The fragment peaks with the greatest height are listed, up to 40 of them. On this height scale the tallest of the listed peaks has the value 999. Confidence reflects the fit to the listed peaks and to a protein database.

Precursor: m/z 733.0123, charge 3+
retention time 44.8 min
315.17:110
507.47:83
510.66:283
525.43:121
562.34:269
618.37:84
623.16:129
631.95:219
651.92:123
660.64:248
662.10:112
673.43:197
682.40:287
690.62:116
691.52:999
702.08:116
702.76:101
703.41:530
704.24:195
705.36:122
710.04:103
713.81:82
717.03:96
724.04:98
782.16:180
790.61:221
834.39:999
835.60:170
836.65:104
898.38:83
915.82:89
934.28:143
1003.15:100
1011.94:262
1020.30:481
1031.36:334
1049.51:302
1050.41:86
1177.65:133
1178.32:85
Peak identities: 562.34: y4 | 691.52: y5 +E | 790.61: y6 +V | 1049.51: y9 +DGS | 525.43: y9 2+ | 1177.65: y10 +Q | 682.40: y11 2+ +W | 703.41: b5 | 834.39: b6 +M | 1020.30: b7 +W | 898.38: b14 2+ | 1011.94: b16 2+ +NI | 651.92: b10-H2O 2+ | 1003.15: b16-H2O 2+ | 673.43: y5-H2O or y11-H2O 2+ | 934.28: y16 2+ or y8 | 704.24: b5 M+1 | 1050.41: y9 M+1
Best candidate: [TMT6plex]-TSADVMWQDGSVEC[Carbamidomethyl]NIR (prob. 0.99)
Modifications: a TMT 6/10/11-plex tag on the N-terminus and carbamidomethylation on C14; Theoretical neutral mass: 2196.0142 Da; Explained intensity: 64%; Cleavages seen: 9 of 16; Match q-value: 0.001; Measured neutral mass: 2196.015 Da; Residues the ladder does not order: T1-V5, D9-S11, N15-I16

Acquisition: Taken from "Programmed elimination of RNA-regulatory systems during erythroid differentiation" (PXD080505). The study covers Homo sapiens and Mus musculus. Proteolysis was carried out with trypsin. Ion dissociation was performed by CID. Fragments were measured at unit resolution, so match them within 0.5 m/z.